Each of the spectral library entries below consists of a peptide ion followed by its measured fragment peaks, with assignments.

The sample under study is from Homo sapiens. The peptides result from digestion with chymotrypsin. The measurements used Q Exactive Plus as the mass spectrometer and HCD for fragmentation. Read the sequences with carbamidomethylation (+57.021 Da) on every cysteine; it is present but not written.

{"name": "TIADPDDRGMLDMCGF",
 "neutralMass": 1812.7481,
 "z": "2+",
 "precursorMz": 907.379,
 "peak_list": {"101.071": 74,"104.053": [59, "Imm-M"],"110.072": 45,"120.081": [140, "Imm-F"],"129.102": 75,"133.043": [164, "Imm-C(cam)"],"136.076": 46,"149.074": 31,"159.091": 37,"166.086": [94, "y1"],"178.053": 49,"187.144": [999, "a2"],"210.025": 85,"215.139": [484, "b2"],"218.059": [99, "CG internal"],"223.107": [60, "y2"],"229.155": 42,"263.139": 31,"286.175": [75, "b3"],"292.077": [62, "MC internal"],"334.139": 43,"365.127": [41, "y3-H2O"],"383.138": [189, "y3"],"401.203": [80, "b4"],"650.794": [34, "b12++"],"679.511": 41,"785.355": 41,"900.385": 116,"1031.423": 53,"1053.599": 33,"1072.460": 32,"1086.453": [79, "y9"],"1185.554": [58, "b11"],"1201.477": [52, "y10"],"1300.579": [127, "b12"],"1413.558": [236, "y12"],"1431.623": [75, "b13"],"1528.577": [45, "y13"],"1529.599": 48,"1599.627": [94, "y14"]}}
Reliability: 0.99

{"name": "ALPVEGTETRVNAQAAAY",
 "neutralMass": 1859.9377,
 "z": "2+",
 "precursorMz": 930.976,
 "peak_list": {"129.102": 137,"136.076": [163, "Imm-Y"],"143.082": 131,"157.133": [283, "a2"],"169.133": 683,"182.081": [350, "y1"],"185.128": [179, "b2"],"197.128": 475,"200.103": 127,"214.119": [124, "AAA internal"],"253.117": [301, "y2"],"271.140": [114, "AQA internal"],"282.181": [199, "b3"],"326.171": [507, "PVE internal"],"397.206": 114,"577.793": 111,"586.307": 208,"627.824": 164,"641.822": 695,"668.337": 180,"668.829": 238,"677.340": 999,"698.861": 161,"699.354": 118,"703.855": 165,"704.348": 212,"712.858": 586,"734.382": 115,"748.378": 235,"870.437": 115,"1064.546": [178, "y10"],"1083.544": 135,"1154.589": 150,"1228.598": 124,"1267.674": [120, "b12"],"1282.646": 123,"1294.618": [112, "y12"],"1351.653": [335, "y13"],"1466.752": [143, "b14"],"1480.697": [299, "y14"]}}
Reliability: 0.99